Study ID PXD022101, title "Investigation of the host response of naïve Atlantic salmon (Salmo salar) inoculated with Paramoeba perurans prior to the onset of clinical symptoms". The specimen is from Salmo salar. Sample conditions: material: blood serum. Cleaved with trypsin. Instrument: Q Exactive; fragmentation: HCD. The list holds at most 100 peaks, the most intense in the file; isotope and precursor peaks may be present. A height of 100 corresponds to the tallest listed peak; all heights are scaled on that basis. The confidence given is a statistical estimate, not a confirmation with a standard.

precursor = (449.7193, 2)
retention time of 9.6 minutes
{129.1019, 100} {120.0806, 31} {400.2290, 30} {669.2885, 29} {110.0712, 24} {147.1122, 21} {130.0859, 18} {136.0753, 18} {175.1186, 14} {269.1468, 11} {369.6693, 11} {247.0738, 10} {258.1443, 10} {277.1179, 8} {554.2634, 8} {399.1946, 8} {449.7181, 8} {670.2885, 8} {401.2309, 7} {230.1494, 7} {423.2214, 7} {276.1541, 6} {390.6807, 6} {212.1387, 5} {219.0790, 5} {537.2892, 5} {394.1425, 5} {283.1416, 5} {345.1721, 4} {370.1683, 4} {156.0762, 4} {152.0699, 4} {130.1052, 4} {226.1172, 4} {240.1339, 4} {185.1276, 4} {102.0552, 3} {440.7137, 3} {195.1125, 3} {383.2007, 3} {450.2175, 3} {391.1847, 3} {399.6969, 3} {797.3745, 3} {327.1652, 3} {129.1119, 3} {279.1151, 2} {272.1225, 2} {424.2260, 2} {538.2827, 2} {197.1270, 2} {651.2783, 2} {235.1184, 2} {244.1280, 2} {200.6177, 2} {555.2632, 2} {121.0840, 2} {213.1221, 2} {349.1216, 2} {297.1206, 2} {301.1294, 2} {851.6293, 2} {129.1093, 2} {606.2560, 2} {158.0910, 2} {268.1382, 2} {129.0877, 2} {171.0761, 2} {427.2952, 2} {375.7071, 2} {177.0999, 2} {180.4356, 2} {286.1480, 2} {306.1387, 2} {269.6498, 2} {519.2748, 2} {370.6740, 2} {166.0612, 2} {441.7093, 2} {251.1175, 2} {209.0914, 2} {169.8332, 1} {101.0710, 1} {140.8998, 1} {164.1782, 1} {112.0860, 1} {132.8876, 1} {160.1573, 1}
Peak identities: [(102.0552, "Imm-E"), (120.0806, "Imm-F"), (121.0840, "Imm-F isotope"), (129.1019, "y1-H2O"), (130.0859, "y1-NH3"), (147.1122, "y1"), (212.1387, "b2-H2O"), (213.1221, "b2-NH3"), (230.1494, "b2"), (258.1443, "y2-H2O"), (276.1541, "y2"), (327.1652, "b3-H2O"), (345.1721, "b3"), (390.6807, "y6-NH3++"), (391.1847, "y6-NH3++ isotope"), (394.1425, "int DMF"), (399.1946, "y6++"), (399.6969, "y6++ isotope"), (423.2214, "y3"), (424.2260, "y3 isotope"), (440.7137, "prec-H2O++"), (449.7181, "prec++"), (450.2175, "prec++ isotope"), (554.2634, "y4"), (555.2632, "y4 isotope"), (606.2560, "b5-NH3"), (651.2783, "y5-H2O"), (669.2885, "y5"), (670.2885, "y5 isotope")]
Match: TKDMFEK
Match confidence: very high
Formula: C39H63N9O13S; Calculated mass: 897.4266 Da; Mass error: -2.8 ppm; Bond coverage: 6 of 6; Measured neutral mass: 897.424 Da; Order taken from the database: none